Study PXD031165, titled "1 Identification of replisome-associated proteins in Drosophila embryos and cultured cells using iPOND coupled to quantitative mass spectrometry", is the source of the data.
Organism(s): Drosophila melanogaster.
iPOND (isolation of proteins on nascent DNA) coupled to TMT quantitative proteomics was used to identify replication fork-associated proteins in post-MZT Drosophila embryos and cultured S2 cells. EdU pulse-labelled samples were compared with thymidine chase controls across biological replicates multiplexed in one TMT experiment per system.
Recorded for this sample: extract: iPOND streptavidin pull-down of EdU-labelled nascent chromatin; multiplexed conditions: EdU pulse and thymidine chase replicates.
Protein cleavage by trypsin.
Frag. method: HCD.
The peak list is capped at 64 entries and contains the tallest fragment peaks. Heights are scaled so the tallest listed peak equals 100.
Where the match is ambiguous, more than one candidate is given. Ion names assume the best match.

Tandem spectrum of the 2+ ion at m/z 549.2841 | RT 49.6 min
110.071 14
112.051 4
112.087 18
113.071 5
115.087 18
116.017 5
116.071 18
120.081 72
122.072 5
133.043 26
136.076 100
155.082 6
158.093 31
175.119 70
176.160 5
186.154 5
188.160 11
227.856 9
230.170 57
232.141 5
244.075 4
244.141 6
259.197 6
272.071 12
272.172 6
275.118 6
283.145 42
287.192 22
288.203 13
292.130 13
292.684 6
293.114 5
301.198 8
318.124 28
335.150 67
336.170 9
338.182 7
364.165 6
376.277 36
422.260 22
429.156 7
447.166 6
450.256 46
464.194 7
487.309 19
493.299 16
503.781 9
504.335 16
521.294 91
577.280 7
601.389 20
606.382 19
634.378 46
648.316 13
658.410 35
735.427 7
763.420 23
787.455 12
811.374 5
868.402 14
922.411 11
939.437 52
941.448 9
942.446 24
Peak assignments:
112.087	imm. R-NH3
133.043	imm. C(cam)
136.076	imm. Y
158.093	y1-NH3
175.119	y1
230.170	tag ion
259.197	a1
287.192	b1
318.124	y2-NH3
335.150	y2
422.260	a2
447.166	y3-NH3
450.256	b2
464.194	y3
493.299	a3
521.294	b3
577.280	y4
606.382	a4
634.378	b4
648.316	y5
735.427	a5
763.420	b5
811.374	y6
Match: (+229.16)-GYAIQ(+0.98)C(+57.02)R
Reliability: 99%
Error: -0.2 ppm
Bonds covered: 6 of 6
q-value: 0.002